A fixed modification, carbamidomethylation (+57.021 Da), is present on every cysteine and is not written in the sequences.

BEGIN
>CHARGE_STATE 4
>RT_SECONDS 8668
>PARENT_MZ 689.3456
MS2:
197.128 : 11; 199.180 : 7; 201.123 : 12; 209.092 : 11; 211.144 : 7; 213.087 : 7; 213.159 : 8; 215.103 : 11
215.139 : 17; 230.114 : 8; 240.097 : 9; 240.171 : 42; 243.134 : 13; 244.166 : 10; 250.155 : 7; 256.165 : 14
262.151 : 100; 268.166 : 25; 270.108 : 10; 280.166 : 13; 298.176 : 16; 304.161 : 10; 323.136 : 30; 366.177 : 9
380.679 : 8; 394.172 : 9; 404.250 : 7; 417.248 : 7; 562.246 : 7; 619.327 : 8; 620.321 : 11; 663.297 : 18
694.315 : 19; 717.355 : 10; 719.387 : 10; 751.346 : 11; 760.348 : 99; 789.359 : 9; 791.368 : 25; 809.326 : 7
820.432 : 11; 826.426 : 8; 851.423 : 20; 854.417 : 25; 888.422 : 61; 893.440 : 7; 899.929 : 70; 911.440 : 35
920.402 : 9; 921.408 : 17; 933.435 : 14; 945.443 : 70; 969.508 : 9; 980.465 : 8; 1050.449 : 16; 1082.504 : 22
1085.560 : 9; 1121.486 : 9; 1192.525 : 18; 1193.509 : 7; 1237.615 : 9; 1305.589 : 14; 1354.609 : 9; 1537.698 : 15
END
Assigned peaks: 209.092 is y4-NH3^2+, 262.151 is y2, 268.166 is internal-GPI, 280.166 is internal-IPS-H2O, 298.176 is internal-IPS, 694.315 is y6, 751.346 is y14^2+, 791.368 is y7, 826.426 is b8-NH3, 888.422 is y8, 899.929 is y17^2+, 945.443 is y9, 1082.504 is y10, 1354.609 is y13
Match: RFGAQ[Deamidated]KGPIPSLFSGQHGPPPYGDSR
Estimated probability: 0.65
Other possibilities: RFGAQKGPIPSLFSGQHGPPPYGDSR selected as M+1 (prob. 0.20)
The 1 Da shift has two readings: isotope or deamidation.
Protein's organism: Homo sapiens

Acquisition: The sample was obtained from Homo sapiens. Sample conditions: material: cell line; strain: CAOV3. Ions fragmented via HCD.